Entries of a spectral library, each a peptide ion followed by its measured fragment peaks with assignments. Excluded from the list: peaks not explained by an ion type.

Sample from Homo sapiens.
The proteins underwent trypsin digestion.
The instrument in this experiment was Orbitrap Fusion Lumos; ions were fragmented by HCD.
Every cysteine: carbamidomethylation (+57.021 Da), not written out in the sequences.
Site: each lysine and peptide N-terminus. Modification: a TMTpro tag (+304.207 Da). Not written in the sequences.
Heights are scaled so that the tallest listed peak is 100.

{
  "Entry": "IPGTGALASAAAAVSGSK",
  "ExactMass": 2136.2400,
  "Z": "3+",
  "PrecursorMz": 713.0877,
  "x": [159.076, 212.103, 214.118, 230.113, 301.151, 305.214, 384.188, 390.304, 418.299, 451.320, 497.272, 538.352, 572.374, 577.363, 595.374, 664.396, 673.421, 682.406, 730.443, 763.463, 781.475, 801.479, 834.501, 852.512, 914.564, 923.549, 985.600, 994.585, 1054.621, 1072.633, 1152.656, 1214.706],
  "intensity": [3, 4, 4, 5, 6, 6, 3, 3, 65, 33, 6, 31, 3, 4, 81, 7, 5, 100, 14, 3, 43, 82, 3, 25, 20, 15, 12, 8, 3, 4, 3, 4],
  "ann": ["internal-GT", "internal-TGA-H2O", "internal-AAA", "internal-TGA", "internal-ASAA", "whole tag", "internal-PGTGA", "a1", "b1", "y1", "internal-PGTGAL", "y2", "b3", "y3-H2O", "y3", "y4-H2O", "b4", "y4", "b5", "y5-H2O", "y5", "b6", "y6-H2O", "y6", "b7", "y7", "b8", "y8", "b9-H2O", "b9", "y10", "b11"]
}
ID confidence: 0.99

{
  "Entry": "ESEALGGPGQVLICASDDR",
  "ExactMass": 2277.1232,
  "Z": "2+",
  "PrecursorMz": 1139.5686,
  "x": [175.119, 290.145, 305.214, 406.262, 434.256, 492.205, 493.294, 521.289, 563.241, 622.336, 650.331, 693.374, 721.368, 723.271, 806.455, 834.451, 836.355, 891.474, 948.493, 949.437, 950.441, 1048.503, 1230.628, 1329.692, 1330.641, 1331.643, 1387.662, 1388.664, 1442.769, 1443.781, 1444.681, 1445.683, 1555.855, 1556.870, 1557.765, 1628.794],
  "intensity": [68, 91, 14, 11, 65, 11, 9, 29, 20, 10, 54, 13, 69, 35, 16, 73, 23, 32, 45, 23, 26, 11, 11, 20, 25, 27, 19, 31, 17, 27, 58, 100, 10, 16, 17, 22],
  "ann": ["y1", "y2", "whole tag", "a1", "b1", "y4", "a2", "b2", "y5", "a3", "b3", "a4", "b4", "y6", "a5", "b5", "y7", "b6", "b7", "y8", "y8 iso1", "y9", "b10", "b11", "y12", "y12 iso1", "y13", "y13 iso1", "b12", "b12 iso1", "y14", "y14 iso1", "b13", "b13 iso1", "y15", "y16"]
}
ID confidence: 0.99

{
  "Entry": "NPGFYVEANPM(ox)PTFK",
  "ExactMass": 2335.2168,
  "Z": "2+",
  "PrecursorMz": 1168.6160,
  "x": [305.214, 391.262, 419.257, 451.320, 598.388, 720.400, 796.489, 883.463, 976.578, 982.531, 1040.576, 1111.573, 1182.612, 1296.652],
  "intensity": [14, 15, 100, 40, 26, 38, 96, 29, 77, 21, 34, 27, 19, 33],
  "ann": ["whole tag", "a1", "b1", "y1", "y2", "b4", "y4", "b5", "y6-CH4SO", "b6", "y6", "b7", "b8", "b9"]
}
ID confidence: 0.99